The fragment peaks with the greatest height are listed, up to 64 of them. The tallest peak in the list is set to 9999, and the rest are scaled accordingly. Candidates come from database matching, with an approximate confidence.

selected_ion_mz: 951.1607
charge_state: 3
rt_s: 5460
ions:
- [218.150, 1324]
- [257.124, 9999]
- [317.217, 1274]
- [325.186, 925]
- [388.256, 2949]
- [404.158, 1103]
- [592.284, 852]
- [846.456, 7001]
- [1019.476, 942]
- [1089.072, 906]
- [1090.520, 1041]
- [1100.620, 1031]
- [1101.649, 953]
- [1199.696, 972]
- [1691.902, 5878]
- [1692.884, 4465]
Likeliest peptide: GQAIM[Oxidation]SASELGVPGSHNVENALATIAVAK
Match confidence: strong
Lower-ranked matches: none
Modifications: oxidation on M5; Monoisotopic mass: 2850.4546 Da; Precursor mass error: +2.0 ppm; Matched intensity: 77%; Source protein: UDP-N-acetylmuramoylalanine--D-glutamate ligase (murD, Q8DVE3); Location: 263-291; Organism: Streptococcus mutans; Precursor neutral mass: 2850.460 Da; Residues the ladder does not order: G1-A3, I4-A7, S8-V12, P13-N17, E19-I25, A28-K29
Identified fragments: 218.150 y2, 257.124 b3, 317.217 y3, 388.256 y4, 592.284 internal PGSHNV, 846.456 y17(2+), 1089.072 y22(2+), 1100.620 y11, 1199.696 y12, 1691.902 y17

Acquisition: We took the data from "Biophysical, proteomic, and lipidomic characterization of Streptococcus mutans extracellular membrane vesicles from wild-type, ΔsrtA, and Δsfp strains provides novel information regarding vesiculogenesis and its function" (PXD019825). Organism: Streptococcus mutans serotype C. Sample conditions: material: cytoplasmic membrane; medium: Terleckyj defined medium; genotype: srtA deletion. Enzymatic digestion was performed using trypsin. The experiment used Q Exactive HF as its mass spectrometer.